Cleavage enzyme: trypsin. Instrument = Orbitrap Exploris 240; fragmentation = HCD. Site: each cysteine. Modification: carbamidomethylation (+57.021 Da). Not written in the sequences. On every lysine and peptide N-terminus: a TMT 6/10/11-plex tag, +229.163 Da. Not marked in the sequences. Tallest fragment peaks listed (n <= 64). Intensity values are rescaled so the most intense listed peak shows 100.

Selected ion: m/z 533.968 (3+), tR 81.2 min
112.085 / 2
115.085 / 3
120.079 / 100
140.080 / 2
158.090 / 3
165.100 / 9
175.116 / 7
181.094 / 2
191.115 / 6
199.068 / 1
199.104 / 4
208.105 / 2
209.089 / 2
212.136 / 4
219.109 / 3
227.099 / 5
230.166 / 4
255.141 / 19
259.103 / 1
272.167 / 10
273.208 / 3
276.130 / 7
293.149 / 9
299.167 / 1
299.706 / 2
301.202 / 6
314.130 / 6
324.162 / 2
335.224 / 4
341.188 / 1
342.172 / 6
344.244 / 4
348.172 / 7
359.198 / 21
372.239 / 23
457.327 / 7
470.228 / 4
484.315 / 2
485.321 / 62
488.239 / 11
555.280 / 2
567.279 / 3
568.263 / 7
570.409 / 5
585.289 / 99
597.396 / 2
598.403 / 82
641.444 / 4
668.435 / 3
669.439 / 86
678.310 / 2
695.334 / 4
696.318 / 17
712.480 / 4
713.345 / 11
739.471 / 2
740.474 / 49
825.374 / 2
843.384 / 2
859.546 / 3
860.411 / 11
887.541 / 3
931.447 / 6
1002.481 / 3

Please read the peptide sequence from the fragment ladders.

For precursor m/z 533.968 and charge 3+: neutral mass 1598.882 Da.

The y series goes from the C-terminus, and its starting value is water plus a proton (19.018):
y1 175.116: +156.098 = R
y2 272.167: +97.051 = P
y3 359.198: +87.031 = S
y4 488.239: +129.041 = E
y5 585.289: +97.050 = P
y6 713.345: +128.056 = Q
y7 860.411: +147.066 = F
y8 931.447: +71.036 = A
y9 1002.481: +71.034 = A
From the last y ion up to MH+: 597.41 = a gap (residues unknown)

We read the b series from the N-terminus, starting from a proton (1.007):
b1 301.202: +300.195 = A with the terminal +229.16
b2 372.239: +71.037 = A
b3 485.321: +113.082 = L/I
b4 598.403: +113.082 = L/I
b5 669.439: +71.036 = A
b6 740.474: +71.035 = A
b7 887.541: +147.067 = F

The peptide in the match is AALLAAFQPESPR, at 1598.898 Da by calculation. The steps do not tell L from I, so the letters chosen there are not shown by the ladders.

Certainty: 99%
Matched peaks:
* 112.085 = imm. R-NH3
* 120.079 = imm. F
* 158.090 = y1-NH3
* 175.116 = y1
* 191.115 = internal AF-CO
* 199.104 = internal PE-CO
* 209.089 = internal PE-H2O
* 219.109 = internal AF
* 227.099 = internal PE
* 230.166 = cleaved tag
* 255.141 = y2-NH3
* 272.167 = y2
* 273.208 = a1
* 276.130 = internal FQ
* 293.149 = y5++
* 301.202 = b1
* 314.130 = internal PES
* 341.188 = y3-H2O
* 342.172 = y3-NH3
* 344.244 = a2
* 348.172 = y6-H2O++
* 359.198 = y3
* 372.239 = b2
* 457.327 = a3
* 470.228 = y4-H2O
* 485.321 = b3
* 488.239 = y4
* 567.279 = y5-H2O
* 568.263 = y5-NH3
* 570.409 = a4
* 585.289 = y5
* 598.403 = b4
* 641.444 = a5
* 669.439 = b5
* 695.334 = y6-H2O
* 696.318 = y6-NH3
* 712.480 = a6
* 713.345 = y6
* 740.474 = b6
* 843.384 = y7-NH3
* 859.546 = a7
* 860.411 = y7
* 887.541 = b7
* 931.447 = y8
* 1002.481 = y9